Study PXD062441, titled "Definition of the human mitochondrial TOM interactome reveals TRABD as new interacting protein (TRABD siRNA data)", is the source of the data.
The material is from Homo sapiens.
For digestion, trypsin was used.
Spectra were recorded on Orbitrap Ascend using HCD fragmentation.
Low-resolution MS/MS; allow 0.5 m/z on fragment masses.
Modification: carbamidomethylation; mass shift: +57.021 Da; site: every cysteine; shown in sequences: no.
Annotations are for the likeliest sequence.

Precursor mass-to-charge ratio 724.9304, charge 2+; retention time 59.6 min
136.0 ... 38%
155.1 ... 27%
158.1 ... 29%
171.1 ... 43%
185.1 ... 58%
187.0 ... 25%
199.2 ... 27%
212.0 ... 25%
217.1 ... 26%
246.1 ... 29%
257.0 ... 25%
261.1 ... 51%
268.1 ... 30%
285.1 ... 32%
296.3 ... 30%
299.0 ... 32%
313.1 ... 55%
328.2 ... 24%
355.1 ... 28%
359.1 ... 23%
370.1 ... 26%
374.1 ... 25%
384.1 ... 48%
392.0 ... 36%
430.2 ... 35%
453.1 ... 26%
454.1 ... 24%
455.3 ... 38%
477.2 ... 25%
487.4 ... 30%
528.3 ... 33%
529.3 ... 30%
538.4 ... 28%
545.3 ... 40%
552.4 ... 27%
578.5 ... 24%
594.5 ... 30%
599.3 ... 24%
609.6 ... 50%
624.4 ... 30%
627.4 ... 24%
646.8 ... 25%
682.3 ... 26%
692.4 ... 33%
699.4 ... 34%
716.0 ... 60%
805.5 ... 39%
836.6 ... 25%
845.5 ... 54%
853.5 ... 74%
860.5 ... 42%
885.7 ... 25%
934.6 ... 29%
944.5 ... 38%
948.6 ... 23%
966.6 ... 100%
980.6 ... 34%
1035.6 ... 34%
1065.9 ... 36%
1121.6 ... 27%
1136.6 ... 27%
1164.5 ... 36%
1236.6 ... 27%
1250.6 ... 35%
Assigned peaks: y1 155.1; y2 268.1; y5 624.4; y7 853.5; y8 966.6; y9 1065.9; y10 1136.6; y11 1250.6; b2 199.2; b3 313.1; b4 384.1; y8-H2O 948.6; b3-NH3 296.3; b10-H2O 1035.6; a2 171.1; a3 285.1; prec-H2O++ 716.0
Candidates, best first:
1. VVNAVLTQIDQIK[+8.0142]	99%
Modifications: a heavy SILAC label on K13
Molecular formula: C58[13C]6H113N15[15N]2O20
Calculated monoisotopic mass: 1447.8490 Da
Share of listed intensity explained: 32%
Organism: Homo sapiens
Order taken from the database: T7-Q8, I9-Q11